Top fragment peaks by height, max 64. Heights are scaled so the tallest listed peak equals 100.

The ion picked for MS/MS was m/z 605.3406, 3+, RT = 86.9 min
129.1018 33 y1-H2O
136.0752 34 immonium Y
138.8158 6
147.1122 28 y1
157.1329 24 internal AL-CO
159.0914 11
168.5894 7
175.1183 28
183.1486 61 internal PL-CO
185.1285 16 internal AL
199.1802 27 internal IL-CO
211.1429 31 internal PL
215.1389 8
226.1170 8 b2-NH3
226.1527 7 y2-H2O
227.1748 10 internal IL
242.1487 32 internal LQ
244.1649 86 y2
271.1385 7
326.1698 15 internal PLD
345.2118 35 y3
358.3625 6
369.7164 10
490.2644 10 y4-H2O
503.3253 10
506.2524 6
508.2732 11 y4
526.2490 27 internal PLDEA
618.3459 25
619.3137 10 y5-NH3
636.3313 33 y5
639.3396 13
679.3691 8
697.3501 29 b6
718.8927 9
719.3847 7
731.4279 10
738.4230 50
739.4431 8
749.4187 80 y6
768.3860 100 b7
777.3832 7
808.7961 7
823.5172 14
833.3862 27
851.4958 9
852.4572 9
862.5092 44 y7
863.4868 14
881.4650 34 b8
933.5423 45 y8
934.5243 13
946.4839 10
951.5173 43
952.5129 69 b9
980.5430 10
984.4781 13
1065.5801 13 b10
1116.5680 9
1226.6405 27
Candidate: NKPLDEALAILQYTPK
Probability: 99%
Mods: none
Bond coverage: 10 of 15
Measured neutral mass: 1813.000 Da
Residues the ladder does not order: N1-E6

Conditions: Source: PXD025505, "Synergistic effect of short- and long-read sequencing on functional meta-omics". Sample details: organism: human gut metagenome; material: feces; clinical group: healthy; extract: protein fraction from sequential DNA/RNA/protein extraction, in-gel tryptic digest. The proteins underwent trypsin digestion. Acquisition instrument: Q Exactive HF.